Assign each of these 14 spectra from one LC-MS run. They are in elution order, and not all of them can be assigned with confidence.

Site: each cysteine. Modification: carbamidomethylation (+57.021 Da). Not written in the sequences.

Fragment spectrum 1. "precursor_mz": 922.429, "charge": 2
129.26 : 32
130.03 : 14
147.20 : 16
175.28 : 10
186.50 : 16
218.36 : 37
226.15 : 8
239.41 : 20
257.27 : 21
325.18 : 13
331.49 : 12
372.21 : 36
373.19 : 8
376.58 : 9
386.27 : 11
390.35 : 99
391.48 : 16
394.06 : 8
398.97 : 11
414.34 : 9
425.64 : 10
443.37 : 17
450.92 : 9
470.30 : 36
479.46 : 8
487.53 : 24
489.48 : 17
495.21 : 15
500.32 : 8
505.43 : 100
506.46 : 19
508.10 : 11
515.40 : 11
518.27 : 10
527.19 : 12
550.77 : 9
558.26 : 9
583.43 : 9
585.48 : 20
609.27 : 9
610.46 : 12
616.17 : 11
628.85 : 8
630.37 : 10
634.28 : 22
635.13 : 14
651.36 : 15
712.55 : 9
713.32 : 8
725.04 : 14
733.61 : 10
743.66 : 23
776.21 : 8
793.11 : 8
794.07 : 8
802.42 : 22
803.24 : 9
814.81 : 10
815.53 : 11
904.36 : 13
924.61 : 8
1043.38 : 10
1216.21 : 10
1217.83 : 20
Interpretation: GKADAGKDANNPAEN[+0.9840]GDAK 0.98
What each peak is:
* 147.20 = y1
* 218.36 = y2
* 390.35 = y4
* 505.43 = y5
* 634.28 = y6
* 802.42 = y8
* 186.50 = b2
* 257.27 = b3
* 372.21 = b4
* 443.37 = b5
* 500.32 = b6
* 743.66 = b8
* 129.26 = y1-H2O
* 239.41 = b3-H2O
* 610.46 = b7-H2O
* 373.19 = b4 isotope
* 391.48 = y4 isotope
* 506.46 = y5 isotope
* 803.24 = y8 isotope

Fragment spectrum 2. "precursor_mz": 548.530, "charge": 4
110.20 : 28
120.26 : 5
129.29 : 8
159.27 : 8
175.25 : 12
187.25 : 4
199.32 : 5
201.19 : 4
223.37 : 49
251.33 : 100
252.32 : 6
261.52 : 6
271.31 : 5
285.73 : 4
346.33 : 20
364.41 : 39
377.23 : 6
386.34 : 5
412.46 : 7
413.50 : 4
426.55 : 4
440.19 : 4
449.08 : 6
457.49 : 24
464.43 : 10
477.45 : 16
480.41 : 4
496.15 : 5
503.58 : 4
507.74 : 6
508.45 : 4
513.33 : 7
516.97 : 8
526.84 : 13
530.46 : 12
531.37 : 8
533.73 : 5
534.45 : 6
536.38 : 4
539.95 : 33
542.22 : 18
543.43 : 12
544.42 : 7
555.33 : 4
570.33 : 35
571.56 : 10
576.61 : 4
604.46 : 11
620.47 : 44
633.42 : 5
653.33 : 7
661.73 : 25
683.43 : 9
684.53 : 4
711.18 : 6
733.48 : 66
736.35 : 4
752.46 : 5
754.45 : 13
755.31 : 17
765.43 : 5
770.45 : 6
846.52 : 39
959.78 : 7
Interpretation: EGAKRADANLLTDTGTESSPR as its M+2 isotope 0.65
What each peak is:
* 175.25 = y1
* 733.48 = y7
* 187.25 = b2
* 386.34 = b4
* 542.22 = b5
* 457.49 = b9^2+
* 570.33 = b11^2+
* 959.78 = b19^2+
* 516.97 = y10-H2O^2+
* 159.27 = a2

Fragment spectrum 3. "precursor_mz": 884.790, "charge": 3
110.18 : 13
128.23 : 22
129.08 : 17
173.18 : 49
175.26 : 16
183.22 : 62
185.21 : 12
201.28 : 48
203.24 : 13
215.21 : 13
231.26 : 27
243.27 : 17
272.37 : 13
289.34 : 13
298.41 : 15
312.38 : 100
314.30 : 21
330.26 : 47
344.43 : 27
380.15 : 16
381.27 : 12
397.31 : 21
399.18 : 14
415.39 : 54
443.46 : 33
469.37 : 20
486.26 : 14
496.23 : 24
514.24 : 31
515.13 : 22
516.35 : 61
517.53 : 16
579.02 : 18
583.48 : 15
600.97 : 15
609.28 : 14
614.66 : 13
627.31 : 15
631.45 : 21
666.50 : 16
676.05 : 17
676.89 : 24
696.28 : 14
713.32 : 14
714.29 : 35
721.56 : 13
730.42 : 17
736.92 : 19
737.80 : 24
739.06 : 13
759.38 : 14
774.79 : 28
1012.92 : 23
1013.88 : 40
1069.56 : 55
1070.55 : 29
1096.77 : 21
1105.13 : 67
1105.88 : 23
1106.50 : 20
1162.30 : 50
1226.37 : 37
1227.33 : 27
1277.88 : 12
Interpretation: VTELALSVEHLQNQNSEKDQVNR as its M+1 isotope 0.90
What each peak is:
* 175.26 = y1
* 289.34 = y2
* 516.35 = y4
* 631.45 = y5
* 759.38 = y6
* 666.50 = y11^2+
* 730.42 = y12^2+
* 1012.92 = y17^2+
* 676.05 = y17^3+
* 1069.56 = y18^2+
* 1105.13 = y19^2+
* 1226.37 = y21^2+
* 201.28 = b2
* 330.26 = b3
* 443.46 = b4
* 514.24 = b5
* 627.31 = b6
* 714.29 = b7
* 721.56 = y12-H2O^2+
* 183.22 = b2-H2O
* 173.18 = a2
* 609.28 = y10^2+ or b6-H2O
* 110.18 = imm H
* 517.53 = y4 isotope

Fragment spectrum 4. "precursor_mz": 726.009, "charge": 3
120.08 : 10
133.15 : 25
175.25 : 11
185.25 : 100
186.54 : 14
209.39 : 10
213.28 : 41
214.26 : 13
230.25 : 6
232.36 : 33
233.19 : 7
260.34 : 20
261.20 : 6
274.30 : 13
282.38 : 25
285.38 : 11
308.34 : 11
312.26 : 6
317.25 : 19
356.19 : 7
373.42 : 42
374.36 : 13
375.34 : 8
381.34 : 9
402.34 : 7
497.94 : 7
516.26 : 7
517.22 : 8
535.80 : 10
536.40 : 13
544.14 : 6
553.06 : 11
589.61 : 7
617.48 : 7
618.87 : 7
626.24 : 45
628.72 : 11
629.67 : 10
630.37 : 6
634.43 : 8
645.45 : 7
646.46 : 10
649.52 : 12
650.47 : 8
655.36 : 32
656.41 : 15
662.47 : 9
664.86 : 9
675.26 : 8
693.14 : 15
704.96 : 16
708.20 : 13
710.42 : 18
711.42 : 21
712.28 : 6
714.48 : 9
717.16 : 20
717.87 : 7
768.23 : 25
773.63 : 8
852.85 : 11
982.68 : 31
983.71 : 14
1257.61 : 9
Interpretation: VICVGLNYADHCQEQNVR as its M+1 isotope 0.50; alternatively VICVGLN[+0.9840]YADHCQEQNVR 0.30; alternatively VICVGLNYADHCQEQN[+0.9840]VR 0.05
What each peak is for the leading candidate:
* 175.25 = y1
* 274.30 = y2
* 516.26 = y4
* 645.45 = y5
* 773.63 = y6
* 535.80 = y8^2+
* 628.72 = y10^2+
* 710.42 = y11^2+
* 852.85 = y14^2+
* 655.36 = y16^3+
* 213.28 = b2
* 373.42 = b3
* 185.25 = a2
* 693.14 = b12-H2O^2+ or y17^3+
* 374.36 = b3 isotope

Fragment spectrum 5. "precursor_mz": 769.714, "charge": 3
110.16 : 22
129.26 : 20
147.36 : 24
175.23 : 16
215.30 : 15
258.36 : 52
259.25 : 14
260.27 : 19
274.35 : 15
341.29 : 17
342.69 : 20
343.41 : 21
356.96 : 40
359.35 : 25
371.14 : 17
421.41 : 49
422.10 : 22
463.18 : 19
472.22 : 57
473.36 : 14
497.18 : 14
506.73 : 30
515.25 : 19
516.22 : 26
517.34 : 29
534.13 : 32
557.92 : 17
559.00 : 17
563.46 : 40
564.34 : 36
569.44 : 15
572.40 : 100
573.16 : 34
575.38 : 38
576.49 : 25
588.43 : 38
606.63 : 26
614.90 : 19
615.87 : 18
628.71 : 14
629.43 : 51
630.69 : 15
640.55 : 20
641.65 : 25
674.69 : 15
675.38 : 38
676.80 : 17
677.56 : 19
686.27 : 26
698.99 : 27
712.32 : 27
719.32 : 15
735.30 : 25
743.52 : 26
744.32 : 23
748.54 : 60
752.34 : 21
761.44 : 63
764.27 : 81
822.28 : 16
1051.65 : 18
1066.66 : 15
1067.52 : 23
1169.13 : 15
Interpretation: RLTGFHETSNINDFSAGVAN[+0.9840]R 0.90
What each peak is:
* 175.23 = y1
* 517.34 = y5
* 588.43 = y6
* 675.38 = y7
* 1051.65 = y10
* 371.14 = b3
* 575.38 = b5
* 356.96 = b6^2+
* 421.41 = b7^2+
* 472.22 = b8^2+
* 515.25 = b9^2+
* 572.40 = b10^2+
* 743.52 = b13^2+
* 563.46 = b10-H2O^2+
* 110.16 = imm H

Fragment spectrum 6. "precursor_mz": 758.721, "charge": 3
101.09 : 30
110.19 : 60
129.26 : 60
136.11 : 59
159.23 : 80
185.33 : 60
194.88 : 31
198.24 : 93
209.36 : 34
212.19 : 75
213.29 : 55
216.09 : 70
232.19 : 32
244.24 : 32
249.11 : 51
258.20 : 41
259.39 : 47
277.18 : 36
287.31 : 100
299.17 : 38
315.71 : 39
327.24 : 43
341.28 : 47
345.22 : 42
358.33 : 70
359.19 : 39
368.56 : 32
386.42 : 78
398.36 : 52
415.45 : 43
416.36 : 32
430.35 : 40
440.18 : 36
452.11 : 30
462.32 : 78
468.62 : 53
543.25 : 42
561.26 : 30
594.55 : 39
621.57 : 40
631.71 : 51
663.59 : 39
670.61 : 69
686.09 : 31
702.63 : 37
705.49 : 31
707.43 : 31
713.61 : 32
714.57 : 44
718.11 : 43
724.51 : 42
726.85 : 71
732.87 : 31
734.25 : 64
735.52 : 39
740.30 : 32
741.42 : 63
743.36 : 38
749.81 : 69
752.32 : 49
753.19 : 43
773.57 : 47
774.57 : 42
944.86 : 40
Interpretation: no peptide assigned

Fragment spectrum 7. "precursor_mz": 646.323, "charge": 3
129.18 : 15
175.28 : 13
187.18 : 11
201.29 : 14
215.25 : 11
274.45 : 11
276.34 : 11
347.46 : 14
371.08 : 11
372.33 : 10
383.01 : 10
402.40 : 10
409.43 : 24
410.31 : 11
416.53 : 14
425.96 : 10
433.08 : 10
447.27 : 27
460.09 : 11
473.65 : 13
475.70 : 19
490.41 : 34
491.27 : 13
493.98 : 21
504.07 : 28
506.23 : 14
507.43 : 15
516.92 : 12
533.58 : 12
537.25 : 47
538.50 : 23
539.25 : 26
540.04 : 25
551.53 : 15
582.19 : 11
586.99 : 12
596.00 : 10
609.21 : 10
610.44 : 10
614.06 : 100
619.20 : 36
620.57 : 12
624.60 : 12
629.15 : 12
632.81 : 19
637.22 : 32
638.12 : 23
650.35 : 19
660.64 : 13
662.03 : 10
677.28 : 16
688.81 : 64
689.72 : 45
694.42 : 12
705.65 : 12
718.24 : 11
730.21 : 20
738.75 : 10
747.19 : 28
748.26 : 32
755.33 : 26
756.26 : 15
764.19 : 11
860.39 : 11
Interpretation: RLS[+79.9663]GAQAELALQEESVR 0.75
What each peak is:
* 619.20 = y5
* 747.19 = y6
* 860.39 = y7
* 493.98 = b4
* 764.19 = b7
* 447.27 = b8^2+
* 539.25 = b10^2+
* 596.00 = b11^2+
* 490.41 = b10-H3PO4^2+ or y4
* 614.06 = prec-H3PO4^3+

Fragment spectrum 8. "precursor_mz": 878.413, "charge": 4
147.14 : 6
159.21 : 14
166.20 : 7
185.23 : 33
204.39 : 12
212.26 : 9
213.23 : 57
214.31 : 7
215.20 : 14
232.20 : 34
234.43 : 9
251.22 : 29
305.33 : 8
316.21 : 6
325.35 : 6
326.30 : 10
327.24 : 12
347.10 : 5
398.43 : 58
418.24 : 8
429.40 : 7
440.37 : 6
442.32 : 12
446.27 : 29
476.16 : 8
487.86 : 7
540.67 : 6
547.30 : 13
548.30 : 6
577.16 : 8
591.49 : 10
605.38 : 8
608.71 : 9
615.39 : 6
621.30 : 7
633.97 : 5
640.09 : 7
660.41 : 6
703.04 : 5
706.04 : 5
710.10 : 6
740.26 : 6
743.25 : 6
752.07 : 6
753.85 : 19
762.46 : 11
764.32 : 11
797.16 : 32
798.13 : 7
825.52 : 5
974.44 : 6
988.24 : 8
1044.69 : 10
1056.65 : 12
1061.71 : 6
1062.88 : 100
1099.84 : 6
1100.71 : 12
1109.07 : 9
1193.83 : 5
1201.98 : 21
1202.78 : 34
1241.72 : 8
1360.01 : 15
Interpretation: LVIPGGIDTSTHFHQTFMNATCVDDFYHGTK as its M+1 isotope 0.85
What each peak is:
* 147.14 = y1
* 305.33 = y3
* 442.32 = y4
* 605.38 = y5
* 1241.72 = y10
* 621.30 = y10^2+
* 764.32 = y13^2+
* 213.23 = b2
* 326.30 = b3
* 212.26 = b4^2+
* 185.23 = a2

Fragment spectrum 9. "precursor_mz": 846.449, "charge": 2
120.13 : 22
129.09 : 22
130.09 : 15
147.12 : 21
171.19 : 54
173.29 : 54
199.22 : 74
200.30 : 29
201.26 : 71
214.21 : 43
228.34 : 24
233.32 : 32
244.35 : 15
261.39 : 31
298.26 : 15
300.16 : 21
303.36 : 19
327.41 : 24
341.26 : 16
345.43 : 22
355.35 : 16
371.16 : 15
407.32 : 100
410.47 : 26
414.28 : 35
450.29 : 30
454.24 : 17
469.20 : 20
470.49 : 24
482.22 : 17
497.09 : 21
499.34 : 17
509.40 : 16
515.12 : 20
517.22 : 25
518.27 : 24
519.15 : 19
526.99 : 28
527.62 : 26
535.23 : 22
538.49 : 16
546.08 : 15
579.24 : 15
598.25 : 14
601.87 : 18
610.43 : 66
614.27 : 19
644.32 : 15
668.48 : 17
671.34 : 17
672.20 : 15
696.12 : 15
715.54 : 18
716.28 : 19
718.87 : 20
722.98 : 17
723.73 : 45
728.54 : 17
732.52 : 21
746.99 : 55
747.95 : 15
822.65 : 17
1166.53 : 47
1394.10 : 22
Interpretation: VVVGDQDGVVICFGVK as its M+1 isotope 0.99
What each peak is:
* 147.12 = y1
* 303.36 = y3
* 450.29 = y4
* 610.43 = y5
* 723.73 = y6
* 822.65 = y7
* 746.99 = y14^2+
* 199.22 = b2
* 298.26 = b3
* 355.35 = b4
* 470.49 = b5
* 598.25 = b6
* 228.34 = y2-H2O
* 171.19 = a2
* 327.41 = a4
* 120.13 = imm F

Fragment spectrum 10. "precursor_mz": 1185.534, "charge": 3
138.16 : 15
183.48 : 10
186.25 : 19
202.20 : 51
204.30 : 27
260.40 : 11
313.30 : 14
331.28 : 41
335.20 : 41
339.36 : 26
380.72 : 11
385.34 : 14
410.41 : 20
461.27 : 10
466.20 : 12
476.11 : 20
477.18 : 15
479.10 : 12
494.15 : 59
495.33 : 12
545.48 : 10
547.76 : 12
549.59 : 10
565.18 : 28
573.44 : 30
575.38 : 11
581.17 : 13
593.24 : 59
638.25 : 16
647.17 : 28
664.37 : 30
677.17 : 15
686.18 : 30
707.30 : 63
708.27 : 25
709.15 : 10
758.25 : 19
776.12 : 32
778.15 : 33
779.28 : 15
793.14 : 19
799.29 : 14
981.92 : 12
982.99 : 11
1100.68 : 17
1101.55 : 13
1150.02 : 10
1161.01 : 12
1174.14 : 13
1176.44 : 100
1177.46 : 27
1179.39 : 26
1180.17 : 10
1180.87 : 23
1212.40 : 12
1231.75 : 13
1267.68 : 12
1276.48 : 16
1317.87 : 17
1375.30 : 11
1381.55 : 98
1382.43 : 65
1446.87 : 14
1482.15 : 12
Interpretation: NSEYVAEPIQ[+0.9840]AYIIPSGDAHQSEYIAPCDCR 0.65; alternatively NSEYVAEPIQAYIIPSGDAHQ[+0.9840]SEYIAPCDCR 0.10; alternatively NSEYVAEPIQAYIIPSGDAHQSEYIAPCDCR as its M+1 isotope 0.05
What each peak is for the leading candidate:
* 335.20 = y2
* 707.30 = y5
* 778.15 = y6
* 981.92 = y17^2+
* 1176.44 = y20^2+
* 1212.40 = y21^2+
* 1276.48 = y22^2+
* 1381.55 = y24^2+
* 1482.15 = y26^2+
* 202.20 = b2
* 331.28 = b3
* 494.15 = b4
* 593.24 = b5
* 664.37 = b6
* 1267.68 = y22-H2O^2+
* 313.30 = b3-H2O
* 575.38 = b5-H2O
* 466.20 = a4
* 495.33 = b4 isotope
* 708.27 = y5 isotope
* 779.28 = y6 isotope

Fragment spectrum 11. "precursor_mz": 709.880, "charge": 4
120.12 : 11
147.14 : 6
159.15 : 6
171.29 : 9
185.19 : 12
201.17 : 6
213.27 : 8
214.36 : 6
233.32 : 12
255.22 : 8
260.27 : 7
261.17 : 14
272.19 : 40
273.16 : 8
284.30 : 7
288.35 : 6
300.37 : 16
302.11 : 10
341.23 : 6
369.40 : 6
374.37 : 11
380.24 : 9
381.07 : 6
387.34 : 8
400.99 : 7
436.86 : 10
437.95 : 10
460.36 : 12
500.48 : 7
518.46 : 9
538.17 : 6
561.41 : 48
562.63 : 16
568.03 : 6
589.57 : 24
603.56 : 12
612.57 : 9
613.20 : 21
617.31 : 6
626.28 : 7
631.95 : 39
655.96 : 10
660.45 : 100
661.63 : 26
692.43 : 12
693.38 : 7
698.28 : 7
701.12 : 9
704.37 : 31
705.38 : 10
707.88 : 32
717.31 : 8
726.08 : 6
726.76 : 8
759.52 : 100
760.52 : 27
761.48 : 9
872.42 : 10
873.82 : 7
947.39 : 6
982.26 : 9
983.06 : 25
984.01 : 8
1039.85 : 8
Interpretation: LFLNEDDKPHNPMVN[+0.9840]AGAIVVTSLIK 0.40; alternatively LFLNEDDKPHN[+0.9840]PMVNAGAIVVTSLIK 0.35; alternatively LFLN[+0.9840]EDDKPHNPMVNAGAIVVTSLIK 0.10
The fragments leave the site open.
What each peak is for the leading candidate:
* 147.14 = y1
* 260.27 = y2
* 460.36 = y4
* 561.41 = y5
* 660.45 = y6
* 759.52 = y7
* 380.24 = y7^2+
* 436.86 = y8^2+
* 261.17 = b2
* 374.37 = b3
* 617.31 = b5
* 613.20 = b16^3+
* 631.95 = b17^3+
* 983.06 = b18^2+
* 655.96 = b18^3+
* 1039.85 = b19^2+
* 704.37 = a6
* 120.12 = imm F
* 661.63 = y6 isotope
* 760.52 = y7 isotope

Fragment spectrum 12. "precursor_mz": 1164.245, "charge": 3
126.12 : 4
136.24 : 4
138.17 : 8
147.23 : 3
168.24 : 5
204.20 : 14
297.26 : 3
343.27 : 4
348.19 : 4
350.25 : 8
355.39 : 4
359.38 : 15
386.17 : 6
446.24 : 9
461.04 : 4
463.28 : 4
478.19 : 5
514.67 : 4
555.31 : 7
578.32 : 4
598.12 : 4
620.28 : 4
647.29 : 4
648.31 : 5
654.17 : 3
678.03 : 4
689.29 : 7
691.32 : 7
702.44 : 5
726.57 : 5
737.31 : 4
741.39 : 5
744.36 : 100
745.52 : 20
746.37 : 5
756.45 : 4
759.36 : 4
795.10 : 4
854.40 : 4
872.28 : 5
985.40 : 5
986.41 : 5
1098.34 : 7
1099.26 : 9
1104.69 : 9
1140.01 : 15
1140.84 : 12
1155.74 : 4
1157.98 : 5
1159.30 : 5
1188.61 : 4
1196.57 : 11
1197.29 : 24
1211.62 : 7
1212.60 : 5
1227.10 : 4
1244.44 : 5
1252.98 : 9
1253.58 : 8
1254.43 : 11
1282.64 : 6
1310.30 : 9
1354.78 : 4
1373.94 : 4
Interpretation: VLHPPPDQENVQYADLDFEAILLQPSNSPDK as its M+1 isotope 0.85
What each peak is:
* 147.23 = y1
* 359.38 = y3
* 446.24 = y4
* 647.29 = y6
* 744.36 = y7
* 872.28 = y8
* 1211.62 = y11
* 1282.64 = y12
* 350.25 = b3
* 756.45 = b7
* 1354.78 = b12
* 678.03 = b12^2+
* 759.36 = b13^2+
* 1104.69 = b19^2+
* 1140.01 = b20^2+
* 1196.57 = b21^2+
* 1252.98 = b22^2+
* 854.40 = y8-H2O
* 745.52 = y7 isotope
* 1212.60 = y11 isotope

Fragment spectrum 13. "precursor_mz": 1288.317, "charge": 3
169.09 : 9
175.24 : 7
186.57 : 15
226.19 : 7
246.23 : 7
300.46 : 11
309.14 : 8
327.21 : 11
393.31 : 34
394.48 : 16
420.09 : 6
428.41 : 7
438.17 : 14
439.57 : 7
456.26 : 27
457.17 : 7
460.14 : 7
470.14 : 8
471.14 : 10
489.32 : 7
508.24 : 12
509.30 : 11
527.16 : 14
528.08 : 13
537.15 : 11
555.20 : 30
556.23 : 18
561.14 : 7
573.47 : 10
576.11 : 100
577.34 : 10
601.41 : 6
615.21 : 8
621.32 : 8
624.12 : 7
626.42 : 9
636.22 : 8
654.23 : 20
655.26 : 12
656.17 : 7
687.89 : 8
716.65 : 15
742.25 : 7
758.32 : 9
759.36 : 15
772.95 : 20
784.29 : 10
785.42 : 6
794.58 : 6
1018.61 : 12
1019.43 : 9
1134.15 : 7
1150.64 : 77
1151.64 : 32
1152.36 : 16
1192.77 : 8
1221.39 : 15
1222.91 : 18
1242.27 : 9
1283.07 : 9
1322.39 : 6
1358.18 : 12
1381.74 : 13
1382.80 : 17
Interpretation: K[+43.0058]KCLGELICTLNAANVPAGTEVVCAPPTAYIDFAR 0.65; alternatively KK[+43.0058]CLGELICTLNAANVPAGTEVVCAPPTAYIDFAR 0.25
The fragments leave the site open.
What each peak is for the leading candidate:
* 175.24 = y1
* 246.23 = y2
* 393.31 = y3
* 508.24 = y4
* 621.32 = y5
* 784.29 = y6
* 428.41 = y7^2+
* 1150.64 = y10
* 576.11 = y10^2+
* 1381.74 = y12
* 300.46 = b2
* 460.14 = b3
* 759.36 = b6
* 624.12 = b10^2+
* 772.95 = b13^2+
* 555.20 = b4-H2O
* 742.25 = b6-NH3
* 573.47 = b4 or b9^2+
* 785.42 = y6 isotope
* 1151.64 = y10 isotope

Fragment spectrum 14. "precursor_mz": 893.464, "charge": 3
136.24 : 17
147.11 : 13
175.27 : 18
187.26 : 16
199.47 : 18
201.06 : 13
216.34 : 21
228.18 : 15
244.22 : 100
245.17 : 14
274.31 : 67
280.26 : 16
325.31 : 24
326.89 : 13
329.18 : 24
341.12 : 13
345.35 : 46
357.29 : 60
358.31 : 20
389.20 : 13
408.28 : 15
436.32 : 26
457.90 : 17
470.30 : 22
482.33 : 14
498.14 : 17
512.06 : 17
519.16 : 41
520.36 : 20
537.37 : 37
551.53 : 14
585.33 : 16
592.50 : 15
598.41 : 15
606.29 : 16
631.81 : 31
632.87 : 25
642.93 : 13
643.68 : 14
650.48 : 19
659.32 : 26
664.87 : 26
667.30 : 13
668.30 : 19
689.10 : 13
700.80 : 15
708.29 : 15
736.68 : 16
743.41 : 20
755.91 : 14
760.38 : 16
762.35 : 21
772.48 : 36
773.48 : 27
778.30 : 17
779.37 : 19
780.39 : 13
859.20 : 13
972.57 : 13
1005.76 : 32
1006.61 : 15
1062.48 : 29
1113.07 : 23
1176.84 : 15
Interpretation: EPVQTLYSQSPALELDKFLEDVR as its M+1 isotope 0.50; alternatively EPVQTLYSQ[+0.9840]SPALELDKFLEDVR 0.10
What each peak is for the leading candidate:
* 175.27 = y1
* 274.31 = y2
* 389.20 = y3
* 778.30 = y6
* 689.10 = y11^2+
* 1005.76 = y17^2+
* 1062.48 = y18^2+
* 1113.07 = y19^2+
* 1176.84 = y20^2+
* 668.30 = b6
* 772.48 = b14^2+
* 760.38 = y6-H2O
* 537.37 = b5-H2O
* 136.24 = imm Y

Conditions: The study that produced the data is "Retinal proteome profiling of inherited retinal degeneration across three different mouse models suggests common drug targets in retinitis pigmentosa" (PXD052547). This sample is of Mus musculus origin. The sample: material: retina; genotype: RhoP23H/WT heterozygous; health: retinitis pigmentosa model (autosomal dominant). Protein digestion was performed with trypsin. How were the spectra acquired? On Orbitrap Fusion Lumos, using HCD. The fragment scans are low resolution (about ±0.5 m/z).